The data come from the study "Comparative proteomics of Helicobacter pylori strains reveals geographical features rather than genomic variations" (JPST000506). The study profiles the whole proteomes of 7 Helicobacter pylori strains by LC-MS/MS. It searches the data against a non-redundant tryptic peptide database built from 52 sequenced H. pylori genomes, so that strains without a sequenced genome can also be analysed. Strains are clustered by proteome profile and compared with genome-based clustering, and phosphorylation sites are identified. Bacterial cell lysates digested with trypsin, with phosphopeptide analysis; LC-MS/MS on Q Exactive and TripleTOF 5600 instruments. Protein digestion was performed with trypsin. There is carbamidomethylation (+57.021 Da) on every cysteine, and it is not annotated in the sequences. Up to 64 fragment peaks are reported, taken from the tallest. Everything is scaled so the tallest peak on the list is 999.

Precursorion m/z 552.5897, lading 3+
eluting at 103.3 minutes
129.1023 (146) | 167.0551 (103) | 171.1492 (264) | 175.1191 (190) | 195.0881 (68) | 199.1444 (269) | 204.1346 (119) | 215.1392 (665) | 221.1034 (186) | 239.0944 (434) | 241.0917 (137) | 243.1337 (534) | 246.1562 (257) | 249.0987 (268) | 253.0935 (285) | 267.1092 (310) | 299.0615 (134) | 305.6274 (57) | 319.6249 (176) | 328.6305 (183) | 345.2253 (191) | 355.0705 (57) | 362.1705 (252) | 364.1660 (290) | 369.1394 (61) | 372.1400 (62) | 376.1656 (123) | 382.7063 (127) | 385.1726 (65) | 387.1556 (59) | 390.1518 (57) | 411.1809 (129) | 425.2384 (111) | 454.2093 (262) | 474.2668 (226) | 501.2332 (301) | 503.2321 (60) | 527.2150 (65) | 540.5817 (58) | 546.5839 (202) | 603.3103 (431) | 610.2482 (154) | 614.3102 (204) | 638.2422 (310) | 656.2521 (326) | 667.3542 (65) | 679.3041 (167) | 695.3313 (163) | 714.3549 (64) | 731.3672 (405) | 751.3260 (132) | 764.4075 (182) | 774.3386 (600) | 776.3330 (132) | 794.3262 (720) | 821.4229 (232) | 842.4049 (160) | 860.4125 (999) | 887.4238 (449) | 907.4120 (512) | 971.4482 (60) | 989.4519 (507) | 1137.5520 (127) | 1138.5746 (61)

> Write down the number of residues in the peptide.
It has 13 residues.

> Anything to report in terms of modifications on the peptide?
The answer is no.

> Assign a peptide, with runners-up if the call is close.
{"EHHDHIICLHCGK": "near certain, 99%"}

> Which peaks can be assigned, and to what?
129.1023 [y1-H2O], 204.1346 [y2], 249.0987 [b2-H2O], 267.1092 [b2], 319.6249 [b5-H2O++], 328.6305 [b5++], 364.1660 [y3], 385.1726 [b6++], 390.1518 [int(HHD)], 411.1809 [int(CLH)], 527.2150 [int(HHDH)], 546.5839 [p-H2O+++], 614.3102 [y5], 638.2422 [b5-H2O], 656.2521 [b5], 695.3313 [y11++], 751.3260 [b6-H2O], 774.3386 [y6], 887.4238 [y7]
Apparently also in the isolation window: IEEQEEVAR (2+), giving 175.1191 [y1], 243.1337 [b2], 246.1562 [y2], 345.2253 [y3], 474.2668 [y4], 603.3103 [y5], 731.3672 [y6], 860.4125 [y7], 989.4519 [y8]